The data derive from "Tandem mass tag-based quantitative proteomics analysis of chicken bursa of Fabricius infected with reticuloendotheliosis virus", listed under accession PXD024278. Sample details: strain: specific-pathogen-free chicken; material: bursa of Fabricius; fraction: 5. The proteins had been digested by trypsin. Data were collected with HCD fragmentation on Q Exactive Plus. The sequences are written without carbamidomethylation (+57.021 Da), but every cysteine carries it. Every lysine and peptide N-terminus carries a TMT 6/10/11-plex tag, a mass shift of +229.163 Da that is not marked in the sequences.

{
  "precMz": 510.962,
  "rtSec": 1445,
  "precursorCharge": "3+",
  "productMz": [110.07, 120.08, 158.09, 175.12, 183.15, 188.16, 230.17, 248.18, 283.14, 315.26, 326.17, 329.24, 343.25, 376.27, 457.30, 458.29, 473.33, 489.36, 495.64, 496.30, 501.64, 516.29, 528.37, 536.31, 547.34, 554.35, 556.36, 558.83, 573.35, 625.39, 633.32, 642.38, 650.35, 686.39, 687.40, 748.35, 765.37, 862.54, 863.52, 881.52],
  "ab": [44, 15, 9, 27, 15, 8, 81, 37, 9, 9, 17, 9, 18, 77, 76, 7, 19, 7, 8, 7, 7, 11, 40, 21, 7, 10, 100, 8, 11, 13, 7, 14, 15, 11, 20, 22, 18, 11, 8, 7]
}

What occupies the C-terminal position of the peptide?
K, lysine.

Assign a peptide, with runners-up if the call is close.
LNVPLDNCK, probability 0.99

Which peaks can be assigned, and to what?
{"y1": 376.27, "y2": 536.31, "y3": 650.35, "y4": 765.37, "b1": 343.25, "b2": 457.30, "b3": 556.36, "b6": 881.52, "y3-NH3": 633.32, "y4-NH3": 748.35, "b6-H2O": 863.52, "a1": 315.26, "a3": 528.37, "int PLD": 326.17, "cleaved tag": 230.17}